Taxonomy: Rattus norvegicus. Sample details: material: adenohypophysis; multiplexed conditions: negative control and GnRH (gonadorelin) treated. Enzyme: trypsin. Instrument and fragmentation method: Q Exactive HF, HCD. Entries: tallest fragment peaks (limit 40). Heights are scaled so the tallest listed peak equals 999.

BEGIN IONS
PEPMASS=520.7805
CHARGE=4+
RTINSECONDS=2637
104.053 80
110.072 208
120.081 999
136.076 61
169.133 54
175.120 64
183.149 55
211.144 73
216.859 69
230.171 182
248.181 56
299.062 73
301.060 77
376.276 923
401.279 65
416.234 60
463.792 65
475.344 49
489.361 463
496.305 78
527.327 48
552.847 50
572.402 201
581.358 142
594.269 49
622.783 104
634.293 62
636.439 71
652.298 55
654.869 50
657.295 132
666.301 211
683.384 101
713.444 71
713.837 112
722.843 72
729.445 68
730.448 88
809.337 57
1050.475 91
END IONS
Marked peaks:
104.053  immonium M
110.072  immonium H
120.081  immonium F
230.171  tag ion
376.276  y1
416.234  b2
489.361  y2
594.269  b8^2
622.783  b9^2
657.295  b10-18^2
666.301  b10^2
713.837  b11-18^2
722.843  b11^2
809.337  b5
1050.475  b7
Peptide call: (+229.16)-GEMM(+15.99)DLQHGSLFLK(+229.16) [50%] or (+229.16)-GEM(+15.99)MDLQHGSLFLK(+229.16) [50%]
The peaks do not settle the modification site.